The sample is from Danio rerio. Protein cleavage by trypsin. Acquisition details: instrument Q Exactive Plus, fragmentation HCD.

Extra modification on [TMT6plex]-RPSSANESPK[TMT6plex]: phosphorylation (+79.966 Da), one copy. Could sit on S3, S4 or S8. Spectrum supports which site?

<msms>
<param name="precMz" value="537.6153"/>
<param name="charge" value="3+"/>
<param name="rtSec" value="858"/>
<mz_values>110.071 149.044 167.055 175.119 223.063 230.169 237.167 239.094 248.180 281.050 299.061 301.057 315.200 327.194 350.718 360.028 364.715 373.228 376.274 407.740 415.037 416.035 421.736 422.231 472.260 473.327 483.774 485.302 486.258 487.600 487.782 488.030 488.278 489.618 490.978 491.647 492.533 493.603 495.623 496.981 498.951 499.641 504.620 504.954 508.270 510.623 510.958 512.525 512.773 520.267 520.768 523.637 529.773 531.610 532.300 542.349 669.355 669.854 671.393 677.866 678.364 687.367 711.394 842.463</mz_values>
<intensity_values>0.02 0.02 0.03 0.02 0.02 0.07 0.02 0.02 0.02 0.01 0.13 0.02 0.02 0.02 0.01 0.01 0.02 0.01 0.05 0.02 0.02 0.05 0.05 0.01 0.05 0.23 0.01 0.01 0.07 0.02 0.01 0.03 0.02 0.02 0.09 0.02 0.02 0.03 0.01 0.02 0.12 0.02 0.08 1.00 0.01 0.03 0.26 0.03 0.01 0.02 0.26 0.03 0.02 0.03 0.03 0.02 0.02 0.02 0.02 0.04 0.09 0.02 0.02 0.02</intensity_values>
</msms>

The site is S8: [TMT6plex]-RPSSANES[Phospho]PK[TMT6plex]. The site that agrees with b6(2+) at 421.736, b7(2+) at 486.258 and b6 at 842.463 is S8 and not S4. Localization to S8 is in line with b6(2+) at 421.736, b7(2+) at 486.258 and b6 at 842.463; localization to S3 is not.

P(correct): 99%
Peak labels:
376.27	y1
473.33	y2
237.17	y2(2+)
364.72	b5(2+)
842.46	b6
421.74	b6(2+)
486.26	b7(2+)
542.35	y3-H3PO4
671.39	y4-H3PO4
711.39	b5-NH3
520.77	b8-H3PO4(2+)
504.95	p-H3PO4(3+)
531.61	p-H2O(3+)
230.17	whole tag